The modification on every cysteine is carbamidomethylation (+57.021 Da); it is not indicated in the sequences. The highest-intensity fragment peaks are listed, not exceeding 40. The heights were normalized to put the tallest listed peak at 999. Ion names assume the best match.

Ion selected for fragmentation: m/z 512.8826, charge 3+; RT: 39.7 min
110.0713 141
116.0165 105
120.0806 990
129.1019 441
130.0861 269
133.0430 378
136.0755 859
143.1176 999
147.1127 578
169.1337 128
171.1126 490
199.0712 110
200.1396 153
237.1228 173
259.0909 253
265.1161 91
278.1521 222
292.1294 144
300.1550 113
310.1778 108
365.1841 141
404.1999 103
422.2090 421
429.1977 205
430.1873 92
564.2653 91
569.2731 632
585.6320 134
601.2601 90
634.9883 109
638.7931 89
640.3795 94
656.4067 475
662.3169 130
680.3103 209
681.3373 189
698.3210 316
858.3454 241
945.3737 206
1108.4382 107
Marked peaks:
147.1127 → y1 +K
278.1521 → y2 +M
365.1841 → y3 +S
422.2090 → y4 +G
569.2731 → y5 +F
698.3210 → y6 +E
858.3454 → y7 +C
945.3737 → y8 +S
1108.4382 → y9 +Y
171.1126 → b2 +AV
300.1550 → b3 +E
429.1977 → b4 +E
129.1019 → y1-H2O
130.0861 → y1-NH3
404.1999 → y4-H2O
680.3103 → y6-H2O
143.1176 → a2
259.0909 → internal EE
292.1294 → internal FGS
120.0806 → imm(F)
133.0430 → imm(C(cam))
136.0755 → imm(Y)
Proposed peptides:
1) AVEEYSCEFGSMK [0.99]
PTMs: only the fixed ones; Elemental formula: C65H97N15O24S2; Mass error: -0.8 ppm; Share of listed intensity explained: 77%; Protein match: Solute carrier family 25 member 3 (Slc25a3, Q8VEM8); Position in protein: 46-58; Protein's organism: Mus musculus

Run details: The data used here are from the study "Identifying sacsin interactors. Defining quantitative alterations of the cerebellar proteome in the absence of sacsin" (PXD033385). Species listed for the study: Homo sapiens and Mus musculus. Sample details: strain: C57BL/6; material: cerebellum; genotype: wild type; extract: whole tissue lysate (8 M urea); method: Orbitrap Exploris 480. The peptides come from proteins digested with trypsin. Precursor fragmentation: HCD.